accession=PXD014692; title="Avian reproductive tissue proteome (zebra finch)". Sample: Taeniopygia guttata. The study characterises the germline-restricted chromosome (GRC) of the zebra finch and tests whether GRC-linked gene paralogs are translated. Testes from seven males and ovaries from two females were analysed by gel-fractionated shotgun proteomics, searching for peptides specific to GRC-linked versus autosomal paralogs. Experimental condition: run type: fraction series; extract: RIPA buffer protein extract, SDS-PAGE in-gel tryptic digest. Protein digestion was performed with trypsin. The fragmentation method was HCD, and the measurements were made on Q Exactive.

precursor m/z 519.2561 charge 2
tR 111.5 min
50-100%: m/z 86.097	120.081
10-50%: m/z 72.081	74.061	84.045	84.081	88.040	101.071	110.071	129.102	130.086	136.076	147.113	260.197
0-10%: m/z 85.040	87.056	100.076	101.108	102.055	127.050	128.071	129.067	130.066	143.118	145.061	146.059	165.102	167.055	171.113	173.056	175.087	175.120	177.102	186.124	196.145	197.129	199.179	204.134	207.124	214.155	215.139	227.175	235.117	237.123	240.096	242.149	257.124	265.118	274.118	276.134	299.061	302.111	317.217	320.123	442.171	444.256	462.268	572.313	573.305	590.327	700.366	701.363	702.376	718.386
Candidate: DGFQQW[+15.9949]LK, probability 90%
Formula: C48H68N12O14; Explained intensity: 66%; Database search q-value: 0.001; Order taken from the database: D1-G2
Peak annotations:
- y1, 147.113
- y2, 260.197
- y3, 462.268
- y4, 590.327
- y5, 718.386
- b2, 173.056
- b3, 320.123
- y1-H2O, 129.102
- y1-NH3, 130.086
- y4-NH3, 573.305
- y5-NH3, 701.363
- b3-H2O, 302.111
- a1, 88.040
- a2, 145.061
- internal-QQ, 257.124
- internal-FQ, 276.134
- immonium Q-NH3, 84.045
- immonium K-NH3, 84.081
- immonium L/I, 86.097
- immonium Q, 101.071
- immonium K, 101.108
- immonium F, 120.081